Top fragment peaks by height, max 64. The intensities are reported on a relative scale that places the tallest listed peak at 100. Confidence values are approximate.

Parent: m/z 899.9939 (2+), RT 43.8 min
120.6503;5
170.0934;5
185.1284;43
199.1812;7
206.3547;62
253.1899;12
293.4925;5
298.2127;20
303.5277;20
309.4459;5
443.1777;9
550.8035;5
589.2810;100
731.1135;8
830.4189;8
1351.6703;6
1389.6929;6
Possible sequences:
1. IAIIDGVSSIAGIPSEEK, probability 60%
Interpreted peaks:
120.6503;5 ?
170.0934;5 ?
185.1284;43 b2
199.1812;7 ?
206.3547;62 ?
253.1899;12 ?
293.4925;5 ?
298.2127;20 b3
303.5277;20 ?
309.4459;5 ?
443.1777;9 PSEE internal
550.8035;5 ?
589.2810;100 y5
731.1135;8 ?
830.4189;8 y8
1351.6703;6 ?
1389.6929;6 ?

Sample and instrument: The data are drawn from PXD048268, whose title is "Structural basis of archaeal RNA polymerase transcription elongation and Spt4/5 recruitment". The specimen is from Pyrococcus furiosus. Recorded for this sample: strain: HisOnly; material: His-tag affinity eluate from cell lysate; genotype: plasmid expressing 6xHis-tag only; treatment: pulldown bait: His-tag only (control); time: 12 hours growth; medium: half-strength SME with yeast extract, peptone, pyruvate; setting: 95 °C, anaerobic. Proteolytic enzyme: trypsin. MS used: Q Exactive HF.